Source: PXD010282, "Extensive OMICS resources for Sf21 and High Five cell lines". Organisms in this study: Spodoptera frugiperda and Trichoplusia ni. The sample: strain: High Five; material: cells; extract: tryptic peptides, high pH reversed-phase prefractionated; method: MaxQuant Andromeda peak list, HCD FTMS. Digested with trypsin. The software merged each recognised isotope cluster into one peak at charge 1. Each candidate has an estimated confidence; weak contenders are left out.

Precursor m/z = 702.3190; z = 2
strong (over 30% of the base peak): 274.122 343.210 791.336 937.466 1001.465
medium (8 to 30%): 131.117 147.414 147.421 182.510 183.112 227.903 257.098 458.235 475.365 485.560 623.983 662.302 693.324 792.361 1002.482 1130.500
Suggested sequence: IC(cam)EPIEGM(ox)DPAR
Estimated probability: 99%
Other candidates: n/a
Modified residues: carbamidomethylation on C2 and oxidation on M8 | Chemical formula: C57H94N16O21S2 | Intensity explained: 70% | Bond coverage: 6 of 11 | Observed mass: 1402.623 Da
Marked peaks: 937.466 is y9-CH4SO | 1001.465 is y9 | 343.210 is y3 | 791.336 is y7 | 274.122 is b2 | 1130.500 is y10 | 662.302 is y6 | 693.324 is p-H2O^2 | 458.235 is y4